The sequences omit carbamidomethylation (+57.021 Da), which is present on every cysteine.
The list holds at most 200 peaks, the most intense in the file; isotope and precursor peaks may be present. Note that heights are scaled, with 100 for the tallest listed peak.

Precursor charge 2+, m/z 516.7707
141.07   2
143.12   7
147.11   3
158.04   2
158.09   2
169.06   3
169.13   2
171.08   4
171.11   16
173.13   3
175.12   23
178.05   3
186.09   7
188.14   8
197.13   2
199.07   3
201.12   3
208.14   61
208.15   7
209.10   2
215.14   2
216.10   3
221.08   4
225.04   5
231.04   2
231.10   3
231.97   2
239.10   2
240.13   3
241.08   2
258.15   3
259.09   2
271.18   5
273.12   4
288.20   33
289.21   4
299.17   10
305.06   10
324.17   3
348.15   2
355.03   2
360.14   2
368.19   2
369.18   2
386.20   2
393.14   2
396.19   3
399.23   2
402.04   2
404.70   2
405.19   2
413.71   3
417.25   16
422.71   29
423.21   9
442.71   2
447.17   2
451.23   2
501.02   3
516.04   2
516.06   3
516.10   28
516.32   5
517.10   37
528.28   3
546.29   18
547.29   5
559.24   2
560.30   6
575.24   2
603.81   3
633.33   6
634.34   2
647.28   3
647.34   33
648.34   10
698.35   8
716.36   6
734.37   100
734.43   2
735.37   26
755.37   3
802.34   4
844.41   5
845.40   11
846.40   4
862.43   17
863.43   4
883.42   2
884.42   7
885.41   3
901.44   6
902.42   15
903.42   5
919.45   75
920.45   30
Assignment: LGQSTEEIR
Chance of being right: 99%
Chemical formula: C42H73N13O17 | Share of listed intensity explained: 66% | Protein match: Apolipoprotein E (Apoe, P08226) | Measured neutral mass: 1031.527 Da | Termini: one end was not made by the enzyme
Fragment ions:
* 175.12 = y1 +R
* 288.20 = y2 +I
* 417.25 = y3 +E
* 546.29 = y4 +E
* 647.34 = y5 +T
* 324.17 = y5^2
* 734.37 = y6 +S
* 862.43 = y7 +Q
* 919.45 = y8 +G
* 171.11 = b2 +LG
* 299.17 = b3 +Q
* 386.20 = b4 +S
* 158.09 = y1-NH3
* 399.23 = y3-H2O
* 528.28 = y4-H2O
* 716.36 = y6-H2O
* 844.41 = y7-H2O
* 845.40 = y7-NH3
* 422.71 = y7-H2O^2
* 901.44 = y8-H2O
* 902.42 = y8-NH3
* 451.23 = y8-H2O^2
* 368.19 = b4-H2O
* 369.18 = b4-NH3
* 143.12 = a2
* 271.18 = a3
* 186.09 = GQ internal
* 216.10 = QS internal
* 231.10 = TE internal
* 241.08 = EE-H2O internal
* 259.09 = EE internal
* 273.12 = GQS internal
* 360.14 = TEE internal
* 447.17 = STEE internal
* 289.21 = y2 13C
* 423.21 = y7-H2O^2 13C
* 547.29 = y4 13C
* 648.34 = y5 13C
* 735.37 = y6 13C
* 846.40 = y7-NH3 13C
* 863.43 = y7 13C
* 903.42 = y8-NH3 13C
* 920.45 = y8 13C

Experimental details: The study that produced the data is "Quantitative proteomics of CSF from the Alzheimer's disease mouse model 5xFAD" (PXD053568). Species sampled: Mus musculus. Recorded for this sample: material: cerebrospinal fluid. Protease used: trypsin. Instrument and fragmentation method: Q Exactive HF, HCD.